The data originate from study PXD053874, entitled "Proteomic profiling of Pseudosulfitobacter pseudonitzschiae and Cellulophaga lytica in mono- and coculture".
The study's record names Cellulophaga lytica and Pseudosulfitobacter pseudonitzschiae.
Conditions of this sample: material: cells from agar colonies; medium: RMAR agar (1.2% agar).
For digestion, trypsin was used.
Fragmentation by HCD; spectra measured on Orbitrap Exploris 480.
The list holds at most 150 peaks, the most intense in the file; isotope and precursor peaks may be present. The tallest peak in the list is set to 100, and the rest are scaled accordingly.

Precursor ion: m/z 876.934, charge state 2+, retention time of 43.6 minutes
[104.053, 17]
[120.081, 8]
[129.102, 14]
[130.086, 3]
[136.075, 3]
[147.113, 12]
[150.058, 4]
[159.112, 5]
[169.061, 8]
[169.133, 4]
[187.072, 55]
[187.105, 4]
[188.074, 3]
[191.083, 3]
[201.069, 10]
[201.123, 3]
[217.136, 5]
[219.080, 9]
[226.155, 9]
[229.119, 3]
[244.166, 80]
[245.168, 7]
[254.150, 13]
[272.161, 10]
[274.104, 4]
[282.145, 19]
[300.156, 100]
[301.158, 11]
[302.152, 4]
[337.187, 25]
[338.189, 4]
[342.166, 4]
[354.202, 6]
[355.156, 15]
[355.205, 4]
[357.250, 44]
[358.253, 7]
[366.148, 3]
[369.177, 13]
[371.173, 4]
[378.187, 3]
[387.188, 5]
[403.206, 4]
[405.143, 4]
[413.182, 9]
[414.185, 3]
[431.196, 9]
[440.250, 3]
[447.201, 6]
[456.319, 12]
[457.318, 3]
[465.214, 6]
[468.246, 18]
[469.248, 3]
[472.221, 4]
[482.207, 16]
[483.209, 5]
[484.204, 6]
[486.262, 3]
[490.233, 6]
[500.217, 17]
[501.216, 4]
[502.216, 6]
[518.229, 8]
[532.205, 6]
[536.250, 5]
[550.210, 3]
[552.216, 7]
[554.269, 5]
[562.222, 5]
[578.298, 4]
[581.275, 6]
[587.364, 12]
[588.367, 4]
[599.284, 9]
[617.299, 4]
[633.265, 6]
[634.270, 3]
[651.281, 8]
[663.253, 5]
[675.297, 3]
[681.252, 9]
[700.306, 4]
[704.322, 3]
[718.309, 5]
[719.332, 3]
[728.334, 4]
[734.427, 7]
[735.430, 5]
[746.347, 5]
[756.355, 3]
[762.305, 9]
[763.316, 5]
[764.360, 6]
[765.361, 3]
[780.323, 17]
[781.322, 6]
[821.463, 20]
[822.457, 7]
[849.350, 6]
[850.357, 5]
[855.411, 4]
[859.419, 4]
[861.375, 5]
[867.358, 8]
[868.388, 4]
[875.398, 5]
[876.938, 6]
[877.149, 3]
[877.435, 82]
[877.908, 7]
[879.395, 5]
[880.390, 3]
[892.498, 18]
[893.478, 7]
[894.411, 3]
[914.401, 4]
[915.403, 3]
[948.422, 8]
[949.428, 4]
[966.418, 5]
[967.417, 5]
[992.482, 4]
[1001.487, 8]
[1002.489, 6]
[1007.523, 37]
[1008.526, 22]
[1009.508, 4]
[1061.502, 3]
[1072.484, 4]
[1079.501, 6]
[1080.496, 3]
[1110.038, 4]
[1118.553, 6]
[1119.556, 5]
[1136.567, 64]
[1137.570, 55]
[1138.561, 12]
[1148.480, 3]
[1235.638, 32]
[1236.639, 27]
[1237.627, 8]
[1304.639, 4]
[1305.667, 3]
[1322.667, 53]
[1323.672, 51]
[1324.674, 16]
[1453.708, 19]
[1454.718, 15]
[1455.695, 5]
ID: EGLMSVEDASFMVLPK
Probability: 0.99
PTMs: none
Intensity explained: 64%
Backbone bonds with an ion: 14 of 15
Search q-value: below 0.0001
From protein: Periplasmic chaperone PpiD (Celly_0796, F0RCF1)
Position in protein: 557-572
Order not fixed by the main ion series: E1-G2
Marked peaks: 104.053: Imm-M, 120.081: Imm-F, 129.102: y1-H2O, 130.086: y1-NH3, 147.113: y1, 169.061: b2-H2O, 187.072: b2, 188.074: b2 isotope, 191.083: int(MS-CO), 201.069: int(MS-H2O), 201.123: int(VE-CO), 219.080: int(MS), 226.155: y2-H2O, 229.119: int(VE), 244.166: y2, 245.168: y2 isotope, 272.161: a3, 274.104: int(DAS), 282.145: b3-H2O, 300.156: b3, 301.158: b3 isotope, 302.152: int(GLM), 357.250: y3, 358.253: y3 isotope, 366.148: int(SFM), 378.187: int(FMV), 413.182: b4-H2O, 414.185: b4-H2O isotope, 431.196: b4, 456.319: y4, 457.318: y4 isotope, 465.214: int(SFMV), 490.233: a5, 500.217: b5-H2O, 501.216: b5-H2O isotope, 518.229: b5, 587.364: y5, 588.367: y5 isotope, 599.284: b6-H2O, 617.299: b6, 728.334: b7-H2O, 734.427: y6, 735.430: y6 isotope, 746.347: b7, 821.463: y7, 861.375: b8, 876.938: precursor++, 892.498: y8, 914.401: b9-H2O, 915.403: b9-H2O isotope, 1007.523: y9, 1008.526: y9 isotope, 1118.553: y10-H2O, 1119.556: y10-H2O isotope, 1136.567: y10, 1137.570: y10 isotope, 1235.638: y11, 1236.639: y11 isotope, 1322.667: y12, 1323.672: y12 isotope, 1324.674: y12 2nd isotope, 1453.708: y13, 1454.718: y13 isotope